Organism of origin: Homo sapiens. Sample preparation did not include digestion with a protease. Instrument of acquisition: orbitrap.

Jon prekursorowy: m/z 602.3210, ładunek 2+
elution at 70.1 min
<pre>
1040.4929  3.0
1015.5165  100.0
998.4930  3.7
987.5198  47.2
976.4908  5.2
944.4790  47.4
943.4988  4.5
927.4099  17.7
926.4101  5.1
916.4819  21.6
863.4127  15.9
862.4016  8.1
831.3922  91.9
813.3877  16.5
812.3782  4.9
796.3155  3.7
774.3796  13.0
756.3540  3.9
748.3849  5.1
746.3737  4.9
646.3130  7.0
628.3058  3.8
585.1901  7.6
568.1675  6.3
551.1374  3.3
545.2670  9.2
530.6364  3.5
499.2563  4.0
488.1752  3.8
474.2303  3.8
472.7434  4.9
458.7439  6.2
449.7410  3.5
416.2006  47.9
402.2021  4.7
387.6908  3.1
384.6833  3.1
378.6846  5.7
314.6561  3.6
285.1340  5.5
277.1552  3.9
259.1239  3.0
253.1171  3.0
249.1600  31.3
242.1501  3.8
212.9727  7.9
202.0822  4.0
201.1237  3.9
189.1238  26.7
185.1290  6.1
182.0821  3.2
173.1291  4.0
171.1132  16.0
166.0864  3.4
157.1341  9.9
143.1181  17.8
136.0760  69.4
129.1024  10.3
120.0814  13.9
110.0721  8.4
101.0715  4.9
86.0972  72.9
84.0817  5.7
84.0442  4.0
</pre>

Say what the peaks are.
189.1238 (y2 +VA) | 916.4819 (y9) | 474.2303 (b3 +RMW) | 545.2670 (b4 +A) | 646.3130 (b5 +T) | 774.3796 (b6 +Q) | 387.6908 (b6²⁺) | 831.3922 (b7 +G) | 416.2006 (b7²⁺) | 944.4790 (b8 +L) | 472.7434 (b8²⁺) | 1015.5165 (b9 +A) | 171.1132 (y2-H2O) | 242.1501 (y3-H2O) | 628.3058 (b5-H2O) | 314.6561 (b5-H2O²⁺) | 378.6846 (b6-H2O²⁺) | 813.3877 (b7-H2O) | 998.4930 (b9-NH3) | 499.2563 (b9-H2O²⁺) | 746.3737 (a6) | 987.5198 (a9) | 157.1341 (int(LA-CO)) | 185.1290 (int(LA)) | 84.0442 (imm(Q-NH3)) | 86.0972 (imm(L/I)) | 101.0715 (imm(Q))

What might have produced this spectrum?
#1 RMWATQGLAVA	0.99